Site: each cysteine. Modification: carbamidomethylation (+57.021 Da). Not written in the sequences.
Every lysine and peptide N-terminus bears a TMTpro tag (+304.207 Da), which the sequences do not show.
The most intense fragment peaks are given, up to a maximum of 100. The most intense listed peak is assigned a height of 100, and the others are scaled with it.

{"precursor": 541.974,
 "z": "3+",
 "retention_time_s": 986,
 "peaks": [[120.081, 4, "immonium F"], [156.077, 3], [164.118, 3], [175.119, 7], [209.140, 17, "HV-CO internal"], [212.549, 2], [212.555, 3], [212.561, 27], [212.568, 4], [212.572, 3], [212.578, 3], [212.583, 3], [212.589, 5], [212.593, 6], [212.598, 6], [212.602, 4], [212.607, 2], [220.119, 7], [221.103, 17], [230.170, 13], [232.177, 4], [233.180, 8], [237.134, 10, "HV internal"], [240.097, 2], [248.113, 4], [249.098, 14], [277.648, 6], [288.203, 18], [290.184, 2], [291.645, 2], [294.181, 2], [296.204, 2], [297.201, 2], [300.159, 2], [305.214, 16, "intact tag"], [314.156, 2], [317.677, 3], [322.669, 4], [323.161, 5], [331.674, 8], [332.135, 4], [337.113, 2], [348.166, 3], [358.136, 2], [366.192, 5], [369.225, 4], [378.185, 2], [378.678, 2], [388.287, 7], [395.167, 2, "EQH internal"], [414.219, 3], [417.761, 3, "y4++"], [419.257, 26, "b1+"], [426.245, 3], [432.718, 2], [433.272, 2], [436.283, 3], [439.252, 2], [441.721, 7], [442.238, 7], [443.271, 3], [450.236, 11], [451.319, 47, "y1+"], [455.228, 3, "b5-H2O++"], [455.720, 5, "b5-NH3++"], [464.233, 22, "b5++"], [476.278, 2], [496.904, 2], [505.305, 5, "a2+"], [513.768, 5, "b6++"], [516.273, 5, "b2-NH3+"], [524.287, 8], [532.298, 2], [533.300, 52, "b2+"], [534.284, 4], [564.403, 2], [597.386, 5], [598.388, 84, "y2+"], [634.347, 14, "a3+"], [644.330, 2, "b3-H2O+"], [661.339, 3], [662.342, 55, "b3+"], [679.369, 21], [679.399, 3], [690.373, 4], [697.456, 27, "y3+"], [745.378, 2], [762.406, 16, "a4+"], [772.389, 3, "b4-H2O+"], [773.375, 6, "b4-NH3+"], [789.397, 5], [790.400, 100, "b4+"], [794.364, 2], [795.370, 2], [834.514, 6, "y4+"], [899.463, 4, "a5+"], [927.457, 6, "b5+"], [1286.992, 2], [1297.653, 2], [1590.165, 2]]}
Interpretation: NNEQHVFK (confident)
Molecular formula: C60[13C]14H116N16[15N]4O20 | Theoretical neutral mass: 1622.9026 Da | Explained intensity: 61% | Bonds covered: 7 of 7 | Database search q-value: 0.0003 | Precursor neutral mass: 1622.900 Da | Order taken from the database: none

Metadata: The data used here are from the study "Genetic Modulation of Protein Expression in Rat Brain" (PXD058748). Source species: Rattus norvegicus. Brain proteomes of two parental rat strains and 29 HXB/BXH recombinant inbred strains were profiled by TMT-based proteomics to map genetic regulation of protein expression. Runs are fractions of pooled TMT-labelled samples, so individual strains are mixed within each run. Conditions of this sample: material: whole brain. Proteins were digested with trypsin. Instrument: Orbitrap Fusion (fragmentation by HCD).